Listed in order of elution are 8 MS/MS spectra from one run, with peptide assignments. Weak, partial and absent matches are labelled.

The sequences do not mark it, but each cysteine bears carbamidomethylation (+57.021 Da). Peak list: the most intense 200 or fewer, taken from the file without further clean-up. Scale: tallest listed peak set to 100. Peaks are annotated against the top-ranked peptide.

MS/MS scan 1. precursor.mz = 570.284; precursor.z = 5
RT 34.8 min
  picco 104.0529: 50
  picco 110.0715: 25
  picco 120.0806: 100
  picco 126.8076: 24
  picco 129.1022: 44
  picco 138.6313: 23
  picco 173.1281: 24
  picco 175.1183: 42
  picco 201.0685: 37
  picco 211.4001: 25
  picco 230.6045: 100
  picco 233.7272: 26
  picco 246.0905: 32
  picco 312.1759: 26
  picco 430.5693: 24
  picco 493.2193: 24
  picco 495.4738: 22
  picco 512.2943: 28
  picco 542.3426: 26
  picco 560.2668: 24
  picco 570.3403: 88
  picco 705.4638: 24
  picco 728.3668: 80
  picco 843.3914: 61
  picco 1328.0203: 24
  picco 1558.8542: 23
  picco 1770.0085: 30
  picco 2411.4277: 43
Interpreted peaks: 175.1183 (y1 +R); 312.1759 (y2 +H); 512.2943 (y4 +TV); 728.3668 (y6 +SE); 843.3914 (y7 +D); 246.0905 (b2 +MN); 104.0529 (immonium M); 110.0715 (immonium H)
Interpretation: MNPGEKEPIHRGTTEVNIDSETVHR at M+1
Posterior probability: 0.85
Source protein: Biorientation of chromosomes in cell division protein 1-like 1 (BOD1L1, Q8NFC6)
Protein's organism: Homo sapiens

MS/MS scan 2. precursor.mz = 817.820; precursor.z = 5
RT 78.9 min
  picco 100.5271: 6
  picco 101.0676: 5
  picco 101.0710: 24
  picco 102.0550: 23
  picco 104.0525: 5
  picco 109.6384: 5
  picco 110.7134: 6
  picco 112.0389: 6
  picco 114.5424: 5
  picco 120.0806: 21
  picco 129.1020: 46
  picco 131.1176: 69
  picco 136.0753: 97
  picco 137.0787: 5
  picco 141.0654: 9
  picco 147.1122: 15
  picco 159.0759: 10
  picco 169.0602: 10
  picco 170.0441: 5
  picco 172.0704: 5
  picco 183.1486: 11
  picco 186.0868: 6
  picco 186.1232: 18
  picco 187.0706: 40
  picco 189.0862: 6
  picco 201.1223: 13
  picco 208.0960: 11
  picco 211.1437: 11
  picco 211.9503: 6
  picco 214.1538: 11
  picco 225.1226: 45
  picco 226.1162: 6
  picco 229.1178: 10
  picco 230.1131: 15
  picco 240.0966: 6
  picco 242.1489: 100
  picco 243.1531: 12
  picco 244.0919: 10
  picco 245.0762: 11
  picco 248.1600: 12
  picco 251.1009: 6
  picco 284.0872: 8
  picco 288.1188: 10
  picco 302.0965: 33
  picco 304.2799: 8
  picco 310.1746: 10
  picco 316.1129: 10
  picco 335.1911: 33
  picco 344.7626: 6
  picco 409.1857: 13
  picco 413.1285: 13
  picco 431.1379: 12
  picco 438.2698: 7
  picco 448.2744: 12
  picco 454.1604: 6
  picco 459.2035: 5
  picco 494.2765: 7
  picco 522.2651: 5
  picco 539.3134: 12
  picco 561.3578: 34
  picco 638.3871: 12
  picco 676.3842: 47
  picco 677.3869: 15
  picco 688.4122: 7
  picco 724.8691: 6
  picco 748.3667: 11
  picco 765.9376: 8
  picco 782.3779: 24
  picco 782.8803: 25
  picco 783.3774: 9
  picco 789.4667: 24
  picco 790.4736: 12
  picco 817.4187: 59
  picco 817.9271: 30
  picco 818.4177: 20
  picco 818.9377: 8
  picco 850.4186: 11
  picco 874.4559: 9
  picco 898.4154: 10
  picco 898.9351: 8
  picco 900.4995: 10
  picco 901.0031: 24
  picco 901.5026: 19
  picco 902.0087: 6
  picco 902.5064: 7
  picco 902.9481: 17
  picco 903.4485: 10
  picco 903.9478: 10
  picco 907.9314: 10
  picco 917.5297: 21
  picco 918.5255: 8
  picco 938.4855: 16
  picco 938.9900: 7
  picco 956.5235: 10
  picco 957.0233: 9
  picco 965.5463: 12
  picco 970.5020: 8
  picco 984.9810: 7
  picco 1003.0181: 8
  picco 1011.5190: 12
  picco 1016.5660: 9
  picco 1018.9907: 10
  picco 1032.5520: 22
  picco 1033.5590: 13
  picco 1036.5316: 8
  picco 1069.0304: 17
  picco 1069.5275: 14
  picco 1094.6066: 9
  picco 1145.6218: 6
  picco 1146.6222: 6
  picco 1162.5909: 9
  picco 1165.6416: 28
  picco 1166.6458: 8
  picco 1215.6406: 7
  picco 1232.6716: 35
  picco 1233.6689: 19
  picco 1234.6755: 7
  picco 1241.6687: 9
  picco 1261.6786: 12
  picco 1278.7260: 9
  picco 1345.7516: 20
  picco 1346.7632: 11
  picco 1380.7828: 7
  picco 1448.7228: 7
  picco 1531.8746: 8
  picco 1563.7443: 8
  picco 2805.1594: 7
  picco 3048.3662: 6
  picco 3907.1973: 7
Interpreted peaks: 147.1122 (y1 +K); 248.1600 (y2 +T); 335.1911 (y3 +S); 448.2744 (y4 +L); 561.3578 (y5 +L); 676.3842 (y6 +D); 789.4667 (y7 +I); 917.5297 (y8 +Q); 1032.5520 (y9 +D); 1232.6716 (y11 +SL); 1345.7516 (y12 +I); 765.9376 (y14²⁺ +GK); 901.0031 (y17²⁺ +GNV); 242.1489 (b2 +LQ); 902.9481 (b16²⁺); 129.1020 (y1-H2O); 900.4995 (y8-NH3); 1215.6406 (y11-NH3); 956.5235 (y18-NH3²⁺); 225.1226 (b2-NH3); 1018.9907 (b18-H2O²⁺); 214.1538 (a2); 438.2698 (PLLN internal); 688.4122 (PLLNHL internal); 101.0710 (immonium Q); 136.0753 (immonium Y); 137.0787 (immonium Y+i); 243.1531 (b2+i); 677.3869 (y6+i); 790.4736 (y7+i); 901.5026 (y17²⁺+i); 902.0087 (y17²⁺+2i); 902.5064 (y17²⁺+3i); 903.4485 (b16²⁺+i); 903.9478 (b16²⁺+2i); 918.5255 (y8+i); 957.0233 (y18-NH3²⁺+i); 1033.5590 (y9+i); 1233.6689 (y11+i); 1234.6755 (y11+2i); 1346.7632 (y12+i)
Interpretation: LQPLLNHLSHSYTGQDYSTQGNVGKISLDQIDLLSTK at M+1
Posterior probability: 0.70
Not ruled out: LQPLLN(deam)HLSHSYTGQDYSTQGNVGKISLDQIDLLSTK 0.10; LQPLLNHLSHSYTGQDYSTQ(deam)GNVGKISLDQIDLLSTK 0.10
Source protein: DNA primase large subunit (PRIM2, P49643)
Protein's organism: Homo sapiens

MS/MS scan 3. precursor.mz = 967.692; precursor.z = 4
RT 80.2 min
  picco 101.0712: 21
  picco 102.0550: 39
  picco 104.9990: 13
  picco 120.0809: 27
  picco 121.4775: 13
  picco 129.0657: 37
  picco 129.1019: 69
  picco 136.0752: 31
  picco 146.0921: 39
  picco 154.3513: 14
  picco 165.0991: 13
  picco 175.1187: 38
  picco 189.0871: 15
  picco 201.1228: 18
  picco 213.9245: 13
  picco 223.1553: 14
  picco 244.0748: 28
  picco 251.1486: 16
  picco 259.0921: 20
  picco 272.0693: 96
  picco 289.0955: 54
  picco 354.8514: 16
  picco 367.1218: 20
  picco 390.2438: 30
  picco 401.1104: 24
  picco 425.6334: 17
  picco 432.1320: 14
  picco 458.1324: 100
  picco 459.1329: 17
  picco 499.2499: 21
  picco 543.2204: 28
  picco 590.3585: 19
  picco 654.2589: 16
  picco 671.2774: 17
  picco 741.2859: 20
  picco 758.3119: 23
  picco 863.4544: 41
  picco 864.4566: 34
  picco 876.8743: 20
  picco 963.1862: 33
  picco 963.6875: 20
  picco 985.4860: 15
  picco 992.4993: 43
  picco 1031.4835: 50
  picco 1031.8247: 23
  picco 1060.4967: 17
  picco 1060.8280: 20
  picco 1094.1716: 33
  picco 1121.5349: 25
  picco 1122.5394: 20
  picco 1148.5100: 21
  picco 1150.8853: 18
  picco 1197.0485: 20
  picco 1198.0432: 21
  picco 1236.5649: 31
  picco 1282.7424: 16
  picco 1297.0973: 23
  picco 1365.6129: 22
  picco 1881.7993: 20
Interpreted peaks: 175.1187 (y1 +R); 390.2438 (y3 +SK); 590.3585 (y5 +SI); 863.4544 (y8 +GSE); 992.4993 (y9 +E); 1121.5349 (y10 +E); 1236.5649 (y11 +D); 1365.6129 (y12 +E); 876.8743 (y15²⁺ +EEE); 1881.7993 (y16 +E); 1197.0485 (y21²⁺); 1297.0973 (y23²⁺ +SI); 289.0955 (b2 +QC); 272.0693 (b2-NH3); 401.1104 (b3-NH3); 458.1324 (b4-NH3); 671.2774 (b6-H2O); 758.3119 (b7-H2O); 101.0712 (a1); 963.1862 (parent-NH3⁴⁺); 189.0871 (TS internal); 201.1228 (SI internal); 259.0921 (EE internal); 499.2499 (PEGSK internal); 102.0550 (immonium E); 459.1329 (b4-NH3+i); 864.4566 (y8+i); 1122.5394 (y10+i)
Interpretation: QCEGITSPEGSKSIVEGIIEEEEEDEEGSESISKR at M+1
Posterior probability: 0.90
Source protein: Protein phosphatase methylesterase 1 (PPME1, Q9Y570)
Protein's organism: Homo sapiens

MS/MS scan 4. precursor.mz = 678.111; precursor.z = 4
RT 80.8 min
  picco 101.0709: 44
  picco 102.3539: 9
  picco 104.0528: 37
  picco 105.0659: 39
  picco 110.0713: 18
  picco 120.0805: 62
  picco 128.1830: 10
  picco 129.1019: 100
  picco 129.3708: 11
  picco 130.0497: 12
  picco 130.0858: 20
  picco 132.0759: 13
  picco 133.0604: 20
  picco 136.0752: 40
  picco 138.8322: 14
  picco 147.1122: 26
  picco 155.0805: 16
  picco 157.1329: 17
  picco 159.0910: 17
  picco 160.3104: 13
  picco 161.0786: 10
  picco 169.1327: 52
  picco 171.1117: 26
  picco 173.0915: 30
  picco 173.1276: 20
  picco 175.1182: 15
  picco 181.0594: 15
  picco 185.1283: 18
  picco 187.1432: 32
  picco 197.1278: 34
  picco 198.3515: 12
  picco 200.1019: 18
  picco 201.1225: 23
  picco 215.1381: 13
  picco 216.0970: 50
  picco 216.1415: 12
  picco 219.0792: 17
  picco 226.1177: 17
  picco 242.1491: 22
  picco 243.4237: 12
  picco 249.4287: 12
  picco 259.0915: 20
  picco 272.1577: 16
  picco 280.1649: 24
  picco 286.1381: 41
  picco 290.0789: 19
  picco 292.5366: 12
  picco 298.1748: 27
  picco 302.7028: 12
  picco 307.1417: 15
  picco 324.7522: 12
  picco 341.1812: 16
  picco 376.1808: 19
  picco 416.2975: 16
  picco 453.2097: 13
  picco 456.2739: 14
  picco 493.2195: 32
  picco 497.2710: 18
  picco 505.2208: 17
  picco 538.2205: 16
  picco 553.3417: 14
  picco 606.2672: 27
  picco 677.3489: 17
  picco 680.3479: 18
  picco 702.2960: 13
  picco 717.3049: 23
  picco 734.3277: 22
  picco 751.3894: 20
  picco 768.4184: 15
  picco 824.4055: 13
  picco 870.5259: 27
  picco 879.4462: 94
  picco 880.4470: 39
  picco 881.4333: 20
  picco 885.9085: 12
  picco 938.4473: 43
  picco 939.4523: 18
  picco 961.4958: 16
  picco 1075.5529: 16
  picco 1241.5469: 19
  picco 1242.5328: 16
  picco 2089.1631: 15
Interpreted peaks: 133.0604 (y1 +N); 376.1808 (y3 +KD); 505.2208 (y4 +E); 606.2672 (y5 +T); 734.3277 (y6 +Q); 680.3479 (b6); 751.3894 (b7 +A); 879.4462 (b8 +Q); 1075.5529 (b10 +PV); 717.3049 (y6-NH3); 493.2195 (b4-NH3); 242.1491 (GIA internal); 272.1577 (VTA internal); 280.1649 (PVT-H2O internal); 298.1748 (PVT internal); 101.0709 (immonium Q); 104.0528 (immonium M); 110.0713 (immonium H); 880.4470 (b8+i)
Interpretation: MQLHGIAQPVTAVALATASLQTEKDN at M+2
Posterior probability: 0.90
Source protein: GA-binding protein alpha chain (GABPA, Q06546)
Protein's organism: Homo sapiens

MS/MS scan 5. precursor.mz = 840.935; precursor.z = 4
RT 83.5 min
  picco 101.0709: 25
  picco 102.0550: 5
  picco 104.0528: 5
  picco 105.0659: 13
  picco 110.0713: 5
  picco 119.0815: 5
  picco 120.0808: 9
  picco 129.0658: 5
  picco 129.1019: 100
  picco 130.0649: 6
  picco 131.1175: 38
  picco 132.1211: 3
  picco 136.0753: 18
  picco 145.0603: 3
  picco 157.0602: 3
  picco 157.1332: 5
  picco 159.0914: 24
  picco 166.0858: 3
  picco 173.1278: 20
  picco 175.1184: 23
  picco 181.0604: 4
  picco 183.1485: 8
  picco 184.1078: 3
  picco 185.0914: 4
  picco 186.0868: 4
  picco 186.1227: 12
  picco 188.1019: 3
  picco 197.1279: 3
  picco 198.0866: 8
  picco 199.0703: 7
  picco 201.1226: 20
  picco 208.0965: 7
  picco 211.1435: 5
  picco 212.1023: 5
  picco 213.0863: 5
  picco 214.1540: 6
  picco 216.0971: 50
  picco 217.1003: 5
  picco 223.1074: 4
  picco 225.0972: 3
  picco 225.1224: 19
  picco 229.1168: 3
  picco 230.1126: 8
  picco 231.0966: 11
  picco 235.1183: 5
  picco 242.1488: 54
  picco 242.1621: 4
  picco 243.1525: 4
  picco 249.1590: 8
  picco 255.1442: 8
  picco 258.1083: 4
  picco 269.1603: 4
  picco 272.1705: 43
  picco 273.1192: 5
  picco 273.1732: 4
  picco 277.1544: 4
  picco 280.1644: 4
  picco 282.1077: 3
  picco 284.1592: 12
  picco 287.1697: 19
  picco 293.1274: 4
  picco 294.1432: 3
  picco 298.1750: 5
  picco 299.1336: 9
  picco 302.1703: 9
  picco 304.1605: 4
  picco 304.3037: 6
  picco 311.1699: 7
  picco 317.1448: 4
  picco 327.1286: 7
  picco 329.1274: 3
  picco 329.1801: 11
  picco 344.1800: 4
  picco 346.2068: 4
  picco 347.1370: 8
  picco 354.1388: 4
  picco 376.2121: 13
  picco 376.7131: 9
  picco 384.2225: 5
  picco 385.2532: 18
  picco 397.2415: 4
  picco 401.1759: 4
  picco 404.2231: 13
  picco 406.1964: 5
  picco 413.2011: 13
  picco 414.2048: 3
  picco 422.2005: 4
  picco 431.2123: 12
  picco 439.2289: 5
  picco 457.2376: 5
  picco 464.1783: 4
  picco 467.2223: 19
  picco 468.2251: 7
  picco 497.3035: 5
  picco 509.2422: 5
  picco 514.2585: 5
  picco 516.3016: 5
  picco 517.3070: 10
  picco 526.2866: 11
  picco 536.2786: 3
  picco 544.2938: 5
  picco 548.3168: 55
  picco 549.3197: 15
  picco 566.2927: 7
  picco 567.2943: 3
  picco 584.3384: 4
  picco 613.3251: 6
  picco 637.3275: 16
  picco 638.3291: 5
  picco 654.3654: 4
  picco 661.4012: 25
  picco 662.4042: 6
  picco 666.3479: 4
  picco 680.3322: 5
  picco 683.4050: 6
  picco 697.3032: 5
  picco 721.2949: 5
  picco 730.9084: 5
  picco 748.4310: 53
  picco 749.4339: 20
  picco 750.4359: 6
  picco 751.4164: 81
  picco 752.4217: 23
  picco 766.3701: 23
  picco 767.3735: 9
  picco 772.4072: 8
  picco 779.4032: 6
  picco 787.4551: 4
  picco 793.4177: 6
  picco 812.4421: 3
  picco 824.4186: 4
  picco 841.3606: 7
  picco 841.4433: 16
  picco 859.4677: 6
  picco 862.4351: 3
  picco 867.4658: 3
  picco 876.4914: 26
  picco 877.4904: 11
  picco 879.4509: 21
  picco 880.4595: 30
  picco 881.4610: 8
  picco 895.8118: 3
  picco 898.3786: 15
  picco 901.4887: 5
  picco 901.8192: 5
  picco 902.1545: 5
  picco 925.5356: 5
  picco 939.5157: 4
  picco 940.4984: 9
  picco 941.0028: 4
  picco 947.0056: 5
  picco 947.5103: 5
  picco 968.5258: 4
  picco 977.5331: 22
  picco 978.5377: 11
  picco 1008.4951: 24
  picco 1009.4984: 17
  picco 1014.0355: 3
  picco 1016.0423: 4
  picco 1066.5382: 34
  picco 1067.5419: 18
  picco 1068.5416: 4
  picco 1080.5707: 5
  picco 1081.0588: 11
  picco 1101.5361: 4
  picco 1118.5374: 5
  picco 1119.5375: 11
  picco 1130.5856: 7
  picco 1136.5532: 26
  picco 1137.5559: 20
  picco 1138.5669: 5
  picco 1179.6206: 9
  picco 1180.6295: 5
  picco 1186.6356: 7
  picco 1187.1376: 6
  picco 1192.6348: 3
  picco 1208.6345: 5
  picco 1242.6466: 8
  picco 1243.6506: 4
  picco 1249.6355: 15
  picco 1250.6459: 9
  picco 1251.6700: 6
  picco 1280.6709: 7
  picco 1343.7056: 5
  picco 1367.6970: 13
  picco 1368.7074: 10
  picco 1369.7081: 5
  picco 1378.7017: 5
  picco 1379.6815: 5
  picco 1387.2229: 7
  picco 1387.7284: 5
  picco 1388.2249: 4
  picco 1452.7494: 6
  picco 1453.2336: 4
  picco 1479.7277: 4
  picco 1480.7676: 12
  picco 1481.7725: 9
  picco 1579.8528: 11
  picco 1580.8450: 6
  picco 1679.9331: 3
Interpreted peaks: 175.1184 (y1 +R); 404.2231 (y3 +TQ); 517.3070 (y4 +I); 654.3654 (y5 +H); 751.4164 (y6 +P); 376.2121 (y6²⁺); 880.4595 (y7 +E); 1066.5382 (y8 +W); 1179.6206 (y9 +L); 1280.6709 (y10 +T); 1367.6970 (y11 +S); 1579.8528 (y13 +VL); 1016.0423 (y17²⁺); 1186.6356 (y20²⁺ +LVE); 895.8118 (y23³⁺ +GQQ); 242.1488 (b2 +LQ); 329.1801 (b3 +S); 457.2376 (b4 +Q); 1101.5361 (b10); 225.1224 (b2-NH3); 311.1699 (b3-H2O); 439.2289 (b4-H2O); 214.1540 (a2); 273.1192 (SGQ internal); 284.1592 (LST-H2O internal); 302.1703 (LST internal); 329.1274 (SQM-H2O internal); 347.1370 (SQM internal); 401.1759 (SGQQ internal); 101.0709 (immonium Q); 102.0550 (immonium E); 104.0528 (immonium M); 110.0713 (immonium H); 159.0914 (immonium W); 243.1525 (b2+i); 376.7131 (y6²⁺+i); 752.4217 (y6+i); 881.4610 (y7+i); 1067.5419 (y8+i); 1068.5416 (y8+2i); 1180.6295 (y9+i); 1187.1376 (y20²⁺+i); 1368.7074 (y11+i); 1369.7081 (y11+2i); 1580.8450 (y13+i)
Interpretation: LQSQMSGQQLVEQSHVVLSTLWEPHITQR at M+1
Posterior probability: 0.65
Not ruled out: LQSQMSGQQLVEQ(deam)SHVVLSTLWEPHITQR 0.10; LQSQMSGQQ(deam)LVEQSHVVLSTLWEPHITQR 0.05; LQSQMSGQ(deam)QLVEQSHVVLSTLWEPHITQR 0.05
Source protein: Bifunctional coenzyme A synthase (COASY, Q13057)
Protein's organism: Homo sapiens

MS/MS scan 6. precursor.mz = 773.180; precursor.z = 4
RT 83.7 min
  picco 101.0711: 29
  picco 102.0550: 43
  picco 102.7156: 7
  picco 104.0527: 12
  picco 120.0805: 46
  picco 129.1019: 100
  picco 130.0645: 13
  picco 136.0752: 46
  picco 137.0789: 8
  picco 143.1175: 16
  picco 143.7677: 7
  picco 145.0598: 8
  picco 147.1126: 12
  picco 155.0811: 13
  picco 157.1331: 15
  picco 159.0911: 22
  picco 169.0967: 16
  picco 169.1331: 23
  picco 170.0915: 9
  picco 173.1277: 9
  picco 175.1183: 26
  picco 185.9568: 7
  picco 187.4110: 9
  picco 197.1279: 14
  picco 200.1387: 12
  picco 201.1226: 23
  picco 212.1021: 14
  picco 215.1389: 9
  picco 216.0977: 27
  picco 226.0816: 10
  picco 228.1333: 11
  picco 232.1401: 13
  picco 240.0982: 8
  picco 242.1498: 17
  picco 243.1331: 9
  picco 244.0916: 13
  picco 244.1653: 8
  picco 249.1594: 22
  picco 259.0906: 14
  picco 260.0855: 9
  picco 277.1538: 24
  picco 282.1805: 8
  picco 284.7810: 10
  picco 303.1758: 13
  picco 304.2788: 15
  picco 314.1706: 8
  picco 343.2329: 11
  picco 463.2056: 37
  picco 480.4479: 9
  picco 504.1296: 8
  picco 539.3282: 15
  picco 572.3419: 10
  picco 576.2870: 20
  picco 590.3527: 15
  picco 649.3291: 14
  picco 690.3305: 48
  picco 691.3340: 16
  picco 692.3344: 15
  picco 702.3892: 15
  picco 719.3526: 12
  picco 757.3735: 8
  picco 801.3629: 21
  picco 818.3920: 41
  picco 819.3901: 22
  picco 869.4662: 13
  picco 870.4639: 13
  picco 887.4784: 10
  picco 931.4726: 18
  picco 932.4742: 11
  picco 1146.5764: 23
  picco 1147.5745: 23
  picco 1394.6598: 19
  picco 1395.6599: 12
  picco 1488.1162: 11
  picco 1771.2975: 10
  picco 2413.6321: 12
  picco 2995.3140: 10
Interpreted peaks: 175.1183 (y1 +R); 232.1401 (y2 +G); 303.1758 (y3 +A); 463.2056 (y4 +C); 576.2870 (y5 +L); 690.3305 (y6 +N); 818.3920 (y7 +Q); 931.4726 (y8 +I); 277.1538 (b2 +IY); 590.3527 (b5 +ISL); 801.3629 (y7-NH3); 757.3735 (y15-NH3²⁺); 572.3419 (b5-H2O); 249.1594 (a2); 216.0977 (SAG internal); 242.1498 (GAI internal); 282.1805 (PAI internal); 314.1706 (LEA internal); 101.0711 (immonium Q); 102.0550 (immonium E); 136.0752 (immonium Y); 137.0789 (immonium Y+i); 691.3340 (y6+i); 692.3344 (y6+2i); 819.3901 (y7+i); 932.4742 (y8+i)
Interpretation: IYISLLKESKTPAILEASAGAIQNLCAGR at M+2
Posterior probability: 0.90
Source protein: Catenin delta-1 (CTNND1, O60716)
Protein's organism: Homo sapiens

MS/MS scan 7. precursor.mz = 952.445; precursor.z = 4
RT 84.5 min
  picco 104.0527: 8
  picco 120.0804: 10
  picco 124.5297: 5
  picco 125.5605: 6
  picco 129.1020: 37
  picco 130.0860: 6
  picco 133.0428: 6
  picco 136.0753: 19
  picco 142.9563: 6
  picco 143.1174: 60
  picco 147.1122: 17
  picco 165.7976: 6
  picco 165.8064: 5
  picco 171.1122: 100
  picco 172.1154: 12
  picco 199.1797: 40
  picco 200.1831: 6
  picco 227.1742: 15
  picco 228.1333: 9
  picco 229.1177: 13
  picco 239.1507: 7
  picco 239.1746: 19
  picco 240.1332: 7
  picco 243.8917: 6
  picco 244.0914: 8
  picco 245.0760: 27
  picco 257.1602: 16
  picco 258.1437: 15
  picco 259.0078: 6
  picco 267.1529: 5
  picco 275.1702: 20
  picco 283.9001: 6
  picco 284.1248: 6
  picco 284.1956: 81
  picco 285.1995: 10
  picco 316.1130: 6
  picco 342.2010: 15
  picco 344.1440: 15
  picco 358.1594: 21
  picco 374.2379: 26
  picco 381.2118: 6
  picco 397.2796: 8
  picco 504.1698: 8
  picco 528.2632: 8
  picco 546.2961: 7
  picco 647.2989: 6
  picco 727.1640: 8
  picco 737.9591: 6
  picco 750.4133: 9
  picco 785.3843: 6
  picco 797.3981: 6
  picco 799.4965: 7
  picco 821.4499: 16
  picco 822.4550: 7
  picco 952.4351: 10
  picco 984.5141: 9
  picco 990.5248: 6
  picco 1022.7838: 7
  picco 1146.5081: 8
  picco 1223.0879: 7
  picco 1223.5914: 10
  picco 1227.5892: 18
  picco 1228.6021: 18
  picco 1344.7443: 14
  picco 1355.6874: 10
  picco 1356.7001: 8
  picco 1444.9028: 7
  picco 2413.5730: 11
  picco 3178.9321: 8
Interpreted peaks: 147.1122 (y1 +K); 275.1702 (y2 +Q); 374.2379 (y3 +V); 750.4133 (y6 +NYV); 821.4499 (y7 +A); 984.5141 (y8 +Y); 1227.5892 (y10 +DQ); 1355.6874 (y11 +K); 171.1122 (b2 +AV); 284.1956 (b3 +L); 397.2796 (b4 +I); 129.1020 (y1-H2O); 130.0860 (y1-NH3); 257.1602 (y2-H2O); 258.1437 (y2-NH3); 143.1174 (a2); 199.1797 (LI-CO internal); 227.1742 (LI internal); 228.1333 (VQ internal); 229.1177 (ID internal); 244.0914 (DQ internal); 245.0760 (DE internal); 342.2010 (LID internal); 344.1440 (DEV internal); 358.1594 (IDE internal); 104.0527 (immonium M); 133.0428 (immonium C(cam)); 136.0753 (immonium Y); 172.1154 (b2+i); 200.1831 (LI-CO internal+i); 285.1995 (b3+i); 822.4550 (y7+i); 1228.6021 (y10+i); 1356.7001 (y11+i)
Interpretation: AVLIDEVCTMNDGPHSALYTMMKDQYANYVVQK at M+2
Posterior probability: 0.70
Not ruled out: AVLIDEVCTMN(deam)DGPHSALYTMMKDQYANYVVQK at M+1 0.20
Source protein: Pumilio homolog 1 (PUM1, Q14671)
Protein's organism: Homo sapiens

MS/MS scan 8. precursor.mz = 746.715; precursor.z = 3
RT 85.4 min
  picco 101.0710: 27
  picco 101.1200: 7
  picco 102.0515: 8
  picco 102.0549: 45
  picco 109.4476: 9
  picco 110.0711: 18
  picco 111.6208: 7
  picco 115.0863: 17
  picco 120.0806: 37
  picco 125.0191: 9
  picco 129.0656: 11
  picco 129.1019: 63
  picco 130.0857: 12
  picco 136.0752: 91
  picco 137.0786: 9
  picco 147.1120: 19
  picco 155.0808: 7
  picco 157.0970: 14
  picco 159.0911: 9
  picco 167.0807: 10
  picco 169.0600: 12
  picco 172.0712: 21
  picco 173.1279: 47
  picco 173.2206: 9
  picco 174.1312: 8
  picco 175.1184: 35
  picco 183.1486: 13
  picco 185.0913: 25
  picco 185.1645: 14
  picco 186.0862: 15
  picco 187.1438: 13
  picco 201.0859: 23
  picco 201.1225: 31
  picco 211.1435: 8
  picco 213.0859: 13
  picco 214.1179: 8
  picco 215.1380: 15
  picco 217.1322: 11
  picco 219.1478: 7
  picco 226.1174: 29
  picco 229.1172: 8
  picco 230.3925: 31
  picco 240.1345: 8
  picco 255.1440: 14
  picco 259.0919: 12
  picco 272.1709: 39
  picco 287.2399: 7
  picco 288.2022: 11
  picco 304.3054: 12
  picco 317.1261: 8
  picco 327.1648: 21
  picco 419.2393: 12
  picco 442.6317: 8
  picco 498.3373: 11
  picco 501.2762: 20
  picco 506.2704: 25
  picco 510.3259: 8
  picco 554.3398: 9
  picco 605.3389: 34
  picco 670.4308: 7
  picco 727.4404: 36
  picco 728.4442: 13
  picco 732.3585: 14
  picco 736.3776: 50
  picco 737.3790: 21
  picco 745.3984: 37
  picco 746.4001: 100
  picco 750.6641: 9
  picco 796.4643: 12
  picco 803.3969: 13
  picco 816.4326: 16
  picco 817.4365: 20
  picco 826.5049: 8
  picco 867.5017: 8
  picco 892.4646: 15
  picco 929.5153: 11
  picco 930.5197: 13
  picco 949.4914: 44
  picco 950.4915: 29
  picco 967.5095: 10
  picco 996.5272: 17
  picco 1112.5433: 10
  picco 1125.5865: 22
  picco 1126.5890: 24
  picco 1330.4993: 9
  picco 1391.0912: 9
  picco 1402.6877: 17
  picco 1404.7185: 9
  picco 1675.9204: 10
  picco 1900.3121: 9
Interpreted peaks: 175.1184 (y1 +R); 272.1709 (y2 +P); 419.2393 (y3 +F); 506.2704 (y4 +S); 605.3389 (y5 +V); 736.3776 (y6 +M); 892.4646 (y8 +GV); 949.4914 (y9 +G); 1112.5433 (y10 +Y); 186.0862 (b2 +GQ); 554.3398 (b5 +VLR); 796.4643 (b7 +EI); 867.5017 (b8 +A); 1125.5865 (b10 +EE); 1402.6877 (b13 +YGG); 255.1440 (y2-NH3); 817.4365 (y7-H2O); 169.0600 (b2-NH3); 214.1179 (GGV internal); 101.0710 (immonium Q); 102.0549 (immonium E); 120.0806 (immonium F); 136.0752 (immonium Y); 137.0786 (immonium Y+i); 737.3790 (y6+i); 950.4915 (y9+i); 1126.5890 (b10+i)
Interpretation: GQVLREIAEEYGGVMVSFPR at M+1
Posterior probability: 0.99
Source protein: Vigilin (HDLBP, Q00341)
Protein's organism: Homo sapiens

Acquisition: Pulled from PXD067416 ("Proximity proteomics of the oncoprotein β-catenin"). The sample was prepared from Homo sapiens. Sample details: strain: HEK293T; material: cells, streptavidin pull-down of biotinylated proteins; treatment: biotin; dose: 500 µM biotin; time: 3 h biotin labelling; medium: DMEM with 10% fetal bovine serum. Peptides were produced with trypsin as the protease. The mass spectrometer used was LTQ Orbitrap Velos, with HCD as the fragmentation method.